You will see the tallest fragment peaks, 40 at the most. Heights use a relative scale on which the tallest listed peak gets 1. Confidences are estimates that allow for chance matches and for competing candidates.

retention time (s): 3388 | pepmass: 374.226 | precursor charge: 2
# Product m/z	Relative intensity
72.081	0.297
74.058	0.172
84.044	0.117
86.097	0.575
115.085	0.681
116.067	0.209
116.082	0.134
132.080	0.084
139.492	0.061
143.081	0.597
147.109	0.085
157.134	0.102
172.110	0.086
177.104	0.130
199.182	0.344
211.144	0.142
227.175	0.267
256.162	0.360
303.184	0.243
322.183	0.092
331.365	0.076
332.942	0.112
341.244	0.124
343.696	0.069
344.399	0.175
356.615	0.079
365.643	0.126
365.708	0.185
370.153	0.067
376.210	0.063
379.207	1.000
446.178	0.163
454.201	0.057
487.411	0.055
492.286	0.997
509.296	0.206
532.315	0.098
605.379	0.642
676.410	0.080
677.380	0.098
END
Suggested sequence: AALLGFR 99%
Calculated monoisotopic mass: 746.4439 Da
Intensity explained: 59%
Cleavages seen: 5 of 6
Protein: Hydroxymethylglutaryl-CoA synthase (mvaB, I3R799)
Organism: Haloferax mediterranei
Measured neutral mass: 746.437 Da
Matched peaks: 379.21 = y3, 492.29 = y4, 115.09 = a2, 605.38 = y5, 143.08 = b2, 86.10 = imm L/I, 256.16 = b3, 227.18 = internal LL, 365.71 = p-NH3^2+, 322.18 = y2, 676.41 = y6

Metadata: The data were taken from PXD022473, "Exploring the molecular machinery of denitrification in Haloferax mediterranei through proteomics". The sample originates from Haloferax mediterranei ATCC 33500. Peptides were generated by digestion with trypsin. These are CID spectra.